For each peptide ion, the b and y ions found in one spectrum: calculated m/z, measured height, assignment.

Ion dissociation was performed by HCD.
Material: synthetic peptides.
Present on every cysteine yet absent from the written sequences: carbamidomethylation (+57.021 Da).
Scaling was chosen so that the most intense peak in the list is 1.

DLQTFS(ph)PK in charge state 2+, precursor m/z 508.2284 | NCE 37
147.113: 0.370 = y1
229.118: 0.280 = b2
244.166: 1.000 = y2
330.144: 0.030 = y5 2+
357.177: 0.030 = b3
411.164: 0.220 = y3
558.232: 0.070 = y4
659.280: 0.250 = y5

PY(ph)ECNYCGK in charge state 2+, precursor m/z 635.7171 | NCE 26
147.113: 0.300 = y1
204.134: 0.980 = y2
341.090: 1.000 = b2
364.165: 0.850 = y3
470.132: 0.500 = b3
527.228: 0.380 = y4
630.163: 0.300 = b4
641.271: 0.240 = y5
744.206: 0.540 = b5
801.302: 0.470 = y6
907.269: 0.500 = b6
930.344: 0.980 = y7
1067.300: 0.270 = b7
1124.321: 0.120 = b8
1173.374: 0.710 = y8

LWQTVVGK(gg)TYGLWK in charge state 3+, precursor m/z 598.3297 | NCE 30
147.113: 0.380 = y1
300.171: 1.000 = b2
333.192: 0.610 = y2
428.229: 0.260 = b3
446.276: 0.060 = y3
503.298: 0.440 = y4
505.277: 0.310 = y7 2+
529.277: 0.120 = b4
533.788: 0.380 = y8 2+
583.322: 0.470 = y9 2+
628.345: 0.150 = b5
632.856: 0.170 = y10 2+
666.361: 0.450 = y5
683.380: 0.240 = y11 2+
747.409: 0.350 = y12 2+
767.409: 0.910 = y6
784.435: 0.060 = b7
823.938: 0.080 = b13 2+
840.449: 0.350 = y13 2+
1009.547: 0.200 = y7
1066.568: 0.990 = y8
1165.636: 0.510 = y9
1264.705: 0.150 = y10
1365.753: 0.130 = y11

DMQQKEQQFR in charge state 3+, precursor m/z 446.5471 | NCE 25
175.119: 0.111 = y1
247.075: 0.370 = b2
322.187: 0.185 = y2
375.133: 0.074 = b3
418.225: 0.444 = y6 2+
450.246: 0.296 = y3
482.254: 0.519 = y7 2+
546.283: 1.000 = y8 2+
578.305: 0.296 = y4
611.803: 0.074 = y9 2+
707.347: 0.296 = y5
835.442: 0.148 = y6

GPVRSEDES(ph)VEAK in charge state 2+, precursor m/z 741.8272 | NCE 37
147.113: 0.660 = y1
155.081: 0.130 = b2
218.150: 1.000 = y2
347.193: 0.240 = y3
410.251: 0.140 = b4
446.261: 0.070 = y4
626.326: 0.220 = b6
741.353: 0.700 = b7
870.395: 0.150 = b8

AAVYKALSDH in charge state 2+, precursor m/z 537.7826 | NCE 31
143.081: 0.390 = b2
156.077: 0.770 = y1
242.150: 0.720 = b3
271.104: 0.130 = y2
335.680: 0.140 = y6 2+
358.136: 0.270 = y3
405.213: 0.090 = b4
417.211: 0.580 = y7 2+
466.745: 0.920 = y8 2+
471.220: 0.230 = y4
502.264: 0.480 = y9 2+
542.257: 0.860 = y5
604.345: 0.220 = b6
670.352: 0.770 = y6
717.429: 0.140 = b7
833.415: 1.000 = y7
919.488: 0.290 = b9
932.484: 0.340 = y8